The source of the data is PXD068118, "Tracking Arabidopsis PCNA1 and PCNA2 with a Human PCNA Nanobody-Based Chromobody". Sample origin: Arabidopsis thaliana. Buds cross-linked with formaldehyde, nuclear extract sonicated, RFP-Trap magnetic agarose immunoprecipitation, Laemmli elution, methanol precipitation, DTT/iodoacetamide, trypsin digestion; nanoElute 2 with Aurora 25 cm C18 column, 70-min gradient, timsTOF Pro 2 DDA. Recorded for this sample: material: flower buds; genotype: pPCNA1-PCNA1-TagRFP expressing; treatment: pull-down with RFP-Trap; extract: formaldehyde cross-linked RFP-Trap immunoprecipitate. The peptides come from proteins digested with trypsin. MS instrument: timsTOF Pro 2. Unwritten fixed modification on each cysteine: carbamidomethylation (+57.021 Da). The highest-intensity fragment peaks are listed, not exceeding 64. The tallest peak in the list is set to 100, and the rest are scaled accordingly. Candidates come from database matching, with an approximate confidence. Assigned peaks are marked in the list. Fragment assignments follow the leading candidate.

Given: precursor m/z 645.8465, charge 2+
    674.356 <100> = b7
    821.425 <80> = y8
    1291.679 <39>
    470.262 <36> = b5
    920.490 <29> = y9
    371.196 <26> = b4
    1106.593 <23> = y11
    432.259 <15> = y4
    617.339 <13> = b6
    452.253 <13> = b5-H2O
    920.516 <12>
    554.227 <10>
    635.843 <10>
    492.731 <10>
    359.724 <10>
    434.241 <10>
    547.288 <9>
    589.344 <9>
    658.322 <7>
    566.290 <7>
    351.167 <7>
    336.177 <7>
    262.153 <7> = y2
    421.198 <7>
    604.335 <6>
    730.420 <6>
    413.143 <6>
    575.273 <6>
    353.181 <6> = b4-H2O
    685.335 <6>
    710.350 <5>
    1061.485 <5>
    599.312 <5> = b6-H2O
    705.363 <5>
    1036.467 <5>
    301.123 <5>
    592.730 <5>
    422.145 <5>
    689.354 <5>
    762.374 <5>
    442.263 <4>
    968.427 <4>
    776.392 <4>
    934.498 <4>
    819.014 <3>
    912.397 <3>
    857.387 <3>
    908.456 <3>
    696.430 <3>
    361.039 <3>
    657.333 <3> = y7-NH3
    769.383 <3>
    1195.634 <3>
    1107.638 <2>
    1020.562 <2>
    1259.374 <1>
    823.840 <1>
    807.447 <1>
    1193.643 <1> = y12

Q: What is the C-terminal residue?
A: R (arginine).

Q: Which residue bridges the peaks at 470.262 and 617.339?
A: That is a gap of 147.077, so it matches phenylalanine (F) (residue mass 147.068).

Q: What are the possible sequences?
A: PSSVVFGNAAVSR, probability 0.99

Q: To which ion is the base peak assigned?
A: The annotation at m/z 674.356 is b7, which stands for the first 7 residues (PSSVVFG), charge 1+.